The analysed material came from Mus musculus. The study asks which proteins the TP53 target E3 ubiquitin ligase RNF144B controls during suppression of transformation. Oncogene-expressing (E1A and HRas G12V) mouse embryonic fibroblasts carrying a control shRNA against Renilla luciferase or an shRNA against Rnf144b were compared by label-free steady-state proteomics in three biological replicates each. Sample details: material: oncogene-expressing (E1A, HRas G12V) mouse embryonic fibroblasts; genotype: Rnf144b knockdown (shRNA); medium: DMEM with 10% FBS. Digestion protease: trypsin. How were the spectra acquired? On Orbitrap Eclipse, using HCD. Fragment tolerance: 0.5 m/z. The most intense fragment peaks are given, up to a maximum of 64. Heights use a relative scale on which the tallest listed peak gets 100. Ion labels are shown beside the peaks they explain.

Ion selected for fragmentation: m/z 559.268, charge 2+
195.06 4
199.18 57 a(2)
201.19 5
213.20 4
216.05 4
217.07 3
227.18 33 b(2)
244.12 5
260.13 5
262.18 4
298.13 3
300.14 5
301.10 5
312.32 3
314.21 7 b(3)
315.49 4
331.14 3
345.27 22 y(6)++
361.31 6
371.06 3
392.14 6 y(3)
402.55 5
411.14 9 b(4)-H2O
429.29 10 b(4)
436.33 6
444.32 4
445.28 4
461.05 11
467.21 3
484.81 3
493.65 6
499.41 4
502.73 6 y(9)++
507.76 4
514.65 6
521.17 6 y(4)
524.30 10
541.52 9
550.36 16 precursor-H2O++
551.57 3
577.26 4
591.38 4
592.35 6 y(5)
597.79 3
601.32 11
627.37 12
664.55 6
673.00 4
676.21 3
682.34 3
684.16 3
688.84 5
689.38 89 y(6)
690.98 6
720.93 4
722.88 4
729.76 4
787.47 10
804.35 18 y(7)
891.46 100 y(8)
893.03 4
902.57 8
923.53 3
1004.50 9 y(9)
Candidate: LLSDPAEGC(+57.02)R - 99%
Intensity explained: 61%; Bond coverage: 7 of 9; Organism: Mus musculus; Neutral mass: 1116.521 Da; Order taken from the database: G8-R10